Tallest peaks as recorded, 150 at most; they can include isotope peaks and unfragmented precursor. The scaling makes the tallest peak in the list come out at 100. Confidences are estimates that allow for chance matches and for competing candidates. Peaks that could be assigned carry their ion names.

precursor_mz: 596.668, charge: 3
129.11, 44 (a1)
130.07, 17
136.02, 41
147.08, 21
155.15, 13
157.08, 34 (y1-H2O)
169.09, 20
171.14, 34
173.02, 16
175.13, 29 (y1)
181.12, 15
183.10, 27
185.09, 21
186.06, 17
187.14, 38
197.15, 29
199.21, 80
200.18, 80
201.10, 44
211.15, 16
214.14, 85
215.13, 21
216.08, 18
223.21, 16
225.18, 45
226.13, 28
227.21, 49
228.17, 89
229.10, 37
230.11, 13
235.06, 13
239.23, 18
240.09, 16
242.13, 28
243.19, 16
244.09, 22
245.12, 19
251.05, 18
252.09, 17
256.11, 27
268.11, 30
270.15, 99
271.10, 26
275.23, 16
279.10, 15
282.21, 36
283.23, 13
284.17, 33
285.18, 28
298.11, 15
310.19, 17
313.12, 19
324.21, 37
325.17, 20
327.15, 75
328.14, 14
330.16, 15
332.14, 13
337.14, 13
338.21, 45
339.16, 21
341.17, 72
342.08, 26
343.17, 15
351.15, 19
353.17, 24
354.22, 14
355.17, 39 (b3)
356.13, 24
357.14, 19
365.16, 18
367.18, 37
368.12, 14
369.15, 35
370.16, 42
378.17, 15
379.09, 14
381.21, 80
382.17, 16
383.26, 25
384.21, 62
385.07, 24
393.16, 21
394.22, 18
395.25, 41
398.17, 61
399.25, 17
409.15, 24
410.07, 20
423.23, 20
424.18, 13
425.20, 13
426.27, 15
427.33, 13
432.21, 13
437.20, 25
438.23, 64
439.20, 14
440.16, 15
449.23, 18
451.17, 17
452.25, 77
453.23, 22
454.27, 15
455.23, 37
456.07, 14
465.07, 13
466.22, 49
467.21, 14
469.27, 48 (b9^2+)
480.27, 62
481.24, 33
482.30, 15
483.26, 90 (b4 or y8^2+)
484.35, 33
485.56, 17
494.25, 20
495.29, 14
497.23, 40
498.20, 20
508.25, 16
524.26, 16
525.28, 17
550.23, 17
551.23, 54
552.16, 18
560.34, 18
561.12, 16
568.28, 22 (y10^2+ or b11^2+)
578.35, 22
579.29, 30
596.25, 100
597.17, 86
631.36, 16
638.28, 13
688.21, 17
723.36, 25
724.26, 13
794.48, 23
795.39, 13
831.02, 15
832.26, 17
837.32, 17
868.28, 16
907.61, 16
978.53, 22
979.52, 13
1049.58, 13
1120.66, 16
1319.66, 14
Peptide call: RTPQGIGLLAKT(+79.97)PLSR
Reliability: 0.40
Could also be: RTPQGIGLLAKTPLS(+79.97)R 0.15
The peaks do not settle the modification site.

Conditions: The sample was obtained from Rattus norvegicus. Experimental condition: strain: Sprague Dawley; material: ventral tegmental area tissue; extract: RIPA lysate, SDS-PAGE in-gel trypsin digest. Recorded on Orbitrap Fusion Lumos. Fragment masses are of low resolution, good to about 0.5 m/z.